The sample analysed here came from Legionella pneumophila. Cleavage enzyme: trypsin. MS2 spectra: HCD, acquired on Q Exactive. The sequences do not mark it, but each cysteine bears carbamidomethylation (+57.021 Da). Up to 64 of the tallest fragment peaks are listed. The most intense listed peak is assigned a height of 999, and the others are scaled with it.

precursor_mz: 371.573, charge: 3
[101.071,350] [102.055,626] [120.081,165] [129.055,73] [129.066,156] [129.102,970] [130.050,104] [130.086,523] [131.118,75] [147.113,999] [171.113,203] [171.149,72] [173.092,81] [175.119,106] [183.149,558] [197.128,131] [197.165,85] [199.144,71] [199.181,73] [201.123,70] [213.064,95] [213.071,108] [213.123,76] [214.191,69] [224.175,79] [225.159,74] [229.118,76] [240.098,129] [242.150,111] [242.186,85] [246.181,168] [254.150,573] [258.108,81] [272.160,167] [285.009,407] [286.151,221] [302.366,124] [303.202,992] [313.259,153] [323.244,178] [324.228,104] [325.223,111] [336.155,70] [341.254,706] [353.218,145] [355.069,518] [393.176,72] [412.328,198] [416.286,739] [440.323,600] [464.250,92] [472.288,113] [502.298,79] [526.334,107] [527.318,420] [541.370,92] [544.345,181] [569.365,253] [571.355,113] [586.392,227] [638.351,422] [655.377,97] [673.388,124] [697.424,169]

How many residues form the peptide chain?
A total of 10 residues.

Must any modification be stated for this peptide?
No modification to report.

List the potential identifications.
KIVVEQLGVK
Assignment confidence: 0.99

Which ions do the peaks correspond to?
101.071 (imm Q); 102.055 (imm E); 129.102 (y1-H2O); 130.086 (y1-NH3); 147.113 (y1); 171.113 (internal LG); 171.149 (internal VV-CO); 199.144 (internal VV); 201.123 (internal VE-CO); 214.191 (a2); 224.175 (b2-H2O); 225.159 (b2-NH3); 229.118 (internal VE); 240.098 (internal EQ-H2O); 242.150 (internal QL); 242.186 (b2); 246.181 (y2); 258.108 (internal EQ); 303.202 (y3); 313.259 (a3); 323.244 (b3-H2O); 324.228 (b3-NH3); 341.254 (b3); 412.328 (a4); 416.286 (y4); 440.323 (b4); 527.318 (y5-NH3); 541.370 (a5); 544.345 (y5); 569.365 (b5); 655.377 (y6-H2O); 673.388 (y6); 697.424 (b6)

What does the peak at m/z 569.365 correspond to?
The peak at m/z 569.365 belongs to b5, i.e. the first 5 residues (KIVVE), charge 1+.